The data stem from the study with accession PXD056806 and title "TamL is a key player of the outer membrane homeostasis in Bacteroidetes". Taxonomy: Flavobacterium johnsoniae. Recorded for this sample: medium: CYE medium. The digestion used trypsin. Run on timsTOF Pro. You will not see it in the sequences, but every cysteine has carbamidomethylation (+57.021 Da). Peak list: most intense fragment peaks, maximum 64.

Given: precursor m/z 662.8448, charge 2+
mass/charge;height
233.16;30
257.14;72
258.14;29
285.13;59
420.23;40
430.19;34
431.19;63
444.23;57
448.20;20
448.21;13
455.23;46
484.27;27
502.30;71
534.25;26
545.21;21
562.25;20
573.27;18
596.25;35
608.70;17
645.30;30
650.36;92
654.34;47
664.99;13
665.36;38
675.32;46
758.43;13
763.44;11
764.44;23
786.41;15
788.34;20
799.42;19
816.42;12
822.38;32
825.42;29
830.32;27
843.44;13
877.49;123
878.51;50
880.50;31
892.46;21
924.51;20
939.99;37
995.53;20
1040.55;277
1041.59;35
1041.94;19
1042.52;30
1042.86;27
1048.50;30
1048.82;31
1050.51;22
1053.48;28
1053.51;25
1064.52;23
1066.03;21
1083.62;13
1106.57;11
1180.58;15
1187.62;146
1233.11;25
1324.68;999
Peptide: HFYNIFSQLR
Match confidence: near certain, 99%
Formula: C63H89N17O15; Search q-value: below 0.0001; Protein match: Iron complex outermembrane recepter protein (SAMN05444388_103414, A0A1M5LCE9); Position in protein: 387-396; Organism: Flavobacterium johnsoniae; Precursor neutral mass: 1323.675 Da; Stretches of unproven order: S7-R10
Assignments:
650.36  y5
763.44  y6
877.49  y7
1040.55  y8
1187.62  y9
285.13  b2
448.20  b3
562.25  b4
675.32  b5
822.38  b6
430.19  b3-18
545.21  b4-17
257.14  a2
654.34  p-17^2
1324.68  p